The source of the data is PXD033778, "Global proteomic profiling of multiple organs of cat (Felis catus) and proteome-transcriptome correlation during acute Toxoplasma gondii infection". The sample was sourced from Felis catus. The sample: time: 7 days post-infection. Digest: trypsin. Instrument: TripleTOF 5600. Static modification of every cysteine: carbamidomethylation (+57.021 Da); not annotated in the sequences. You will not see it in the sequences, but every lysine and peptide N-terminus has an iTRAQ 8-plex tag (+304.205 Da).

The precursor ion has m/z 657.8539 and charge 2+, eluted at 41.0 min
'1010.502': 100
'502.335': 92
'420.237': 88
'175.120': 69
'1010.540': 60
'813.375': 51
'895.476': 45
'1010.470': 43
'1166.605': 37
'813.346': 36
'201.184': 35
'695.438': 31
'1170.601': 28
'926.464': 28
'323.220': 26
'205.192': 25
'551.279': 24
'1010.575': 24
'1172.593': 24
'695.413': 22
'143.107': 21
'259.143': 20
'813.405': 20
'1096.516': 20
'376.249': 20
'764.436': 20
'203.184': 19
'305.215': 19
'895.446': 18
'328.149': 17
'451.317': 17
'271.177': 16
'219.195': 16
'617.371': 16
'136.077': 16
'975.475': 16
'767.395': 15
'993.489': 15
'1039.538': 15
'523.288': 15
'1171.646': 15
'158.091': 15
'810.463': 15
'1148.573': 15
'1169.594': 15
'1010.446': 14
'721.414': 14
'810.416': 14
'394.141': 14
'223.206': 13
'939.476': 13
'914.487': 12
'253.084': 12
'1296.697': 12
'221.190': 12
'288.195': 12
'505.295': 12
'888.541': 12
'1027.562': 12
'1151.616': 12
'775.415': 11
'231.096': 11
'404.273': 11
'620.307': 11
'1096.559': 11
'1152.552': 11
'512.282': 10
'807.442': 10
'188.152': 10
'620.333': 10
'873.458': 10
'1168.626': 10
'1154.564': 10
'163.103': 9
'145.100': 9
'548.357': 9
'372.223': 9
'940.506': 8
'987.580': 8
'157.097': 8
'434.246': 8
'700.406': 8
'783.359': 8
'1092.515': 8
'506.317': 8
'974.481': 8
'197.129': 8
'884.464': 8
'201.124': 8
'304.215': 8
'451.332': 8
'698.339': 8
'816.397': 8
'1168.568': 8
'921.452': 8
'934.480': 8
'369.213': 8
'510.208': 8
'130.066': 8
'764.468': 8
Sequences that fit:
#1 DMFDILTR (confident, 99%)
Calculated mass: 1313.6956 Da
Error: -1.8 ppm
Bond coverage: 7 of 7
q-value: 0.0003
From protein: Myotubularin (MTM1, A0ABI7VRA0)
Position in protein: 187-194
Organism: Felis catus
Peak labels: y1-NH3 at 158.091 | y1 at 175.120 | y2-NH3 at 259.143 | whole tag at 305.215 | y3-NH3 at 372.223 | internal-MFD at 394.141 | b1 at 420.237 | y4 at 502.335 | a2 at 523.288 | b2 at 551.279 | y5 at 617.371 | b3 at 698.339 | y6 at 764.436 | b4 at 813.375 | y7 at 895.476 | b5 at 926.464 | b6 at 1039.538